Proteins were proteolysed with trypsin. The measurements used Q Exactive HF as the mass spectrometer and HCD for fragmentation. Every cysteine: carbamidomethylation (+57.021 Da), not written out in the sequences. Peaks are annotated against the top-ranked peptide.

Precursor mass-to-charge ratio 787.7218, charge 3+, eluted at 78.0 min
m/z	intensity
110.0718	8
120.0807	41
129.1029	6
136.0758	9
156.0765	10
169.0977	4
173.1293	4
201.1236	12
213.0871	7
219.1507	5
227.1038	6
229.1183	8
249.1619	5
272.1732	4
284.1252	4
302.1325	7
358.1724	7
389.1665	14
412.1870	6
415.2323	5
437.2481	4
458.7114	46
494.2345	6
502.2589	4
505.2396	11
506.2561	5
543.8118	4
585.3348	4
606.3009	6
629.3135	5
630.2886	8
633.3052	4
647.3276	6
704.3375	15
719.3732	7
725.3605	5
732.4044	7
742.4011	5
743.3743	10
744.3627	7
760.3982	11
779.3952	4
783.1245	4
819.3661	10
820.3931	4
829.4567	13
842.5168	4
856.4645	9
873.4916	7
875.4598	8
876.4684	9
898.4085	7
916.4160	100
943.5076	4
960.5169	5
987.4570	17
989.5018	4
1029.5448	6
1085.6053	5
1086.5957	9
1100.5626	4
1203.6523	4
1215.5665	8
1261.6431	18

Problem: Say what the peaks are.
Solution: y8 at 916.4160, y8 2+ at 458.7114, imm(F) at 120.0807, b12 at 1261.6431, y9 at 987.4570, y6 at 704.3375, internal SSVD at 389.1665, b2 at 201.1236, y4 at 505.2396, b7 at 760.3982, y1 at 156.0765, b7-NH3 at 743.3743, y7 at 819.3661, b8-NH3 at 856.4645, b6-NH3 at 630.2886, y11 at 1215.5665, internal DL at 229.1183, imm(H) at 110.0718, a7 at 732.4044, internal SVD at 302.1325, y8-H2O at 898.4085, internal PD at 213.0871, b8 at 873.4916, y3 at 358.1724, b10-H2O at 1029.5448, y9 2+ at 494.2345, b6-H2O at 629.3135, b9 at 960.5169, y5 at 633.3052, internal AP at 169.0977, internal APD at 284.1252, a2 at 173.1293

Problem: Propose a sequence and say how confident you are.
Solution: LSFANNLLSSVDLAPDAQFTTH, 90%

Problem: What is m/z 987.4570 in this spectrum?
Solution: The ion observed at m/z 987.4570 is y9. It represents the last 9 residues (APDAQFTTH), charge 1+.

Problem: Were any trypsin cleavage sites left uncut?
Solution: Zero missed sites.

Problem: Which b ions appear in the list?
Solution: b2, b7, b8, b9 and b12.